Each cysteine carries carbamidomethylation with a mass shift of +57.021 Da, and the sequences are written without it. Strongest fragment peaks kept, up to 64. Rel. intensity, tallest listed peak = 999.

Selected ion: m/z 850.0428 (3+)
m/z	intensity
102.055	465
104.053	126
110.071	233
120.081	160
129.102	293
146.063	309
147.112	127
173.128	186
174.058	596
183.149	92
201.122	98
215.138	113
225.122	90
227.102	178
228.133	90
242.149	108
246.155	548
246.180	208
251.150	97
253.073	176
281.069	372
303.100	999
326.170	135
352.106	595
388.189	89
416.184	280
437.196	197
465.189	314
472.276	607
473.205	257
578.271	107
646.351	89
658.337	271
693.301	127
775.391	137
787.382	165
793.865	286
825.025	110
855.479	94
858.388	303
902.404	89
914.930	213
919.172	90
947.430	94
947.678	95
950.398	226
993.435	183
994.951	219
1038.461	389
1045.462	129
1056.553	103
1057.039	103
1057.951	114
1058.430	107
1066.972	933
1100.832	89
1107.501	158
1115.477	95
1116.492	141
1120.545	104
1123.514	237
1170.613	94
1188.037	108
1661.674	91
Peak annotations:
147.11: y1
246.18: y2
472.28: y4
658.34: y6
787.38: y7
1045.46: y9
1116.49: y10
793.87: y15^2
858.39: y16^2
914.93: y17^2
994.95: y18^2
1038.46: y19^2
1066.97: y20^2
1123.51: y21^2
1188.04: y22^2
174.06: b1
303.10: b2
416.18: b3
473.21: b4
129.10: y1-H2O
1058.43: b10-H2O
146.06: a1
388.19: a3
227.10: EP internal
326.17: PEV internal
102.06: E immonium
104.05: M immonium
Top hit: (+42.01)-MELGSCLEGGREAAEEEGEPEVK - 99%
Mods: acetylation on the N-terminus
Formula: C103H166N28O43S2
Bond coverage: 15 of 22
Species: Homo sapiens

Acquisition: The sample was sourced from Homo sapiens. Recorded for this sample: extract: whole proteome; method: triplex SILAC (light/medium/heavy), basic reversed-phase fractionation, Q Exactive; silac mix: light lenalidomide 1 uM, medium lenalidomide 10 uM, heavy DMSO; fraction: 09. Digestion: trypsin. Dissociation method: HCD.